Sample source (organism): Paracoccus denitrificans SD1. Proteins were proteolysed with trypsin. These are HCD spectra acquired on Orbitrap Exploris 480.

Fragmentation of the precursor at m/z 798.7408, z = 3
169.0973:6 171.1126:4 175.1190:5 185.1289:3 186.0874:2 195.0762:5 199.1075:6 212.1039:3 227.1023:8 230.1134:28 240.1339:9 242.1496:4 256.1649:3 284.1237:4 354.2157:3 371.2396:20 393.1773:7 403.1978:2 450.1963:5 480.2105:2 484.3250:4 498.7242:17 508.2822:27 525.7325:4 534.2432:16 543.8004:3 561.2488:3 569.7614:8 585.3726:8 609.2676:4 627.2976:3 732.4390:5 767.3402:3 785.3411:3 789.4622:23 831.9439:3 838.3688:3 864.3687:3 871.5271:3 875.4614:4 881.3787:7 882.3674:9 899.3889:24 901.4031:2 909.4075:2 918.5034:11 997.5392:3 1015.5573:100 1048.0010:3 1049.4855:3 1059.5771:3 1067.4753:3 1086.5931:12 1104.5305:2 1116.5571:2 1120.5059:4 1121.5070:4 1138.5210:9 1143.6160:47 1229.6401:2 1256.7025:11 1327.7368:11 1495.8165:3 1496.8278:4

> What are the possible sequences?
TQYSFSANPAALGAPEGFTIPVR
Probability correct: 0.99

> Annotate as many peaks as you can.
169.0973 int(PA)
171.1126 int(LG)
175.1190 y1
185.1289 int(AL)
186.0874 int(AN)
199.1075 int(PE-CO)
212.1039 b2-H2O
227.1023 int(PE)
230.1134 b2
240.1339 int(PAA)
242.1496 int(ALG)
256.1649 int(AAL)
284.1237 int(PEG)
354.2157 y3-NH3
371.2396 y3
393.1773 b3
480.2105 b4
484.3250 y4
508.2822 y9^2
543.8004 y10^2
585.3726 y5
609.2676 b5-H2O
732.4390 y6
767.3402 b7-H2O
785.3411 b7
789.4622 y7
831.9439 y17-H2O^2
875.4614 y18-H2O^2
881.3787 b8-H2O
882.3674 b8-NH3
899.3889 b8
918.5034 y8
997.5392 y9-H2O
1015.5573 y9
1067.4753 b10
1086.5931 y10
1120.5059 b11-H2O
1121.5070 b11-H2O M+1
1138.5210 b11
1143.6160 y11
1256.7025 y12
1327.7368 y13
1495.8165 y15
1496.8278 y15 M+1